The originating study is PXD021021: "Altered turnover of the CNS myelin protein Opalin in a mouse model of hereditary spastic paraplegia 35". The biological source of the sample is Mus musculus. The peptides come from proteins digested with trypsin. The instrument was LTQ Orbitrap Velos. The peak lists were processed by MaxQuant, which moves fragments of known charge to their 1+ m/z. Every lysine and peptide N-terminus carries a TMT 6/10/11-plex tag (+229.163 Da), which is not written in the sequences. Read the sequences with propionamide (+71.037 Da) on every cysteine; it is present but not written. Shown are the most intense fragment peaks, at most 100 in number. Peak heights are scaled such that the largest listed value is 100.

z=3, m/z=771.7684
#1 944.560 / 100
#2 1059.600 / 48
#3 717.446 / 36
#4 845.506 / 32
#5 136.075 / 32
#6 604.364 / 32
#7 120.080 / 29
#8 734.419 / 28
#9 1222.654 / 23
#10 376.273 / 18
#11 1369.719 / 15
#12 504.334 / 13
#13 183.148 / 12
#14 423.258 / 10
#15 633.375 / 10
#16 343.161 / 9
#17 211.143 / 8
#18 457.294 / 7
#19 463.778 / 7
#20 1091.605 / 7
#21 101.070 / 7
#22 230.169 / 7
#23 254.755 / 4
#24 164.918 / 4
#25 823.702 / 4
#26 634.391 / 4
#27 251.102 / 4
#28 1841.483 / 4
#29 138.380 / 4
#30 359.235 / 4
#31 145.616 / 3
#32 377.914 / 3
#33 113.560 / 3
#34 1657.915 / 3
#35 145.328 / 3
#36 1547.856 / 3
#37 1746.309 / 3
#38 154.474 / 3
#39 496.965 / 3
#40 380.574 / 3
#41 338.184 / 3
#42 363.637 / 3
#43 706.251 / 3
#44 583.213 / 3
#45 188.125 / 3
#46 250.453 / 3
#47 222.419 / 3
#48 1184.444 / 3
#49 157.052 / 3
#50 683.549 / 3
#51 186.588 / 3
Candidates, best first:
1. NLFIQVDYFPLTEQK (0.99)
Modified residues: only the fixed ones
Molecular formula: C104[13C]8H171N21[15N]2O29
Calculated mass: 2312.2822 Da
Precursor mass error: +0.5 ppm
Matched intensity: 82%
Source protein: Contactin-associated protein 1 (Cntnap1, O54991)
Observed mass: 2312.283 Da
Labelled peaks: imm(Q) = 101.070, imm(F) = 120.080, imm(Y) = 136.075, int(PL-28) = 183.148, int(PL) = 211.143, whole tag = 230.169, int(QVD) = 343.161, y1 = 376.273, b2 = 457.294, y6-18^2 = 463.778, y2 = 504.334, b3 = 604.364, y3 = 633.375, b4 = 717.446, y4 = 734.419, b5 = 845.506, b6 = 944.560, b7 = 1059.600, y7 = 1091.605, b8 = 1222.654, b9 = 1369.719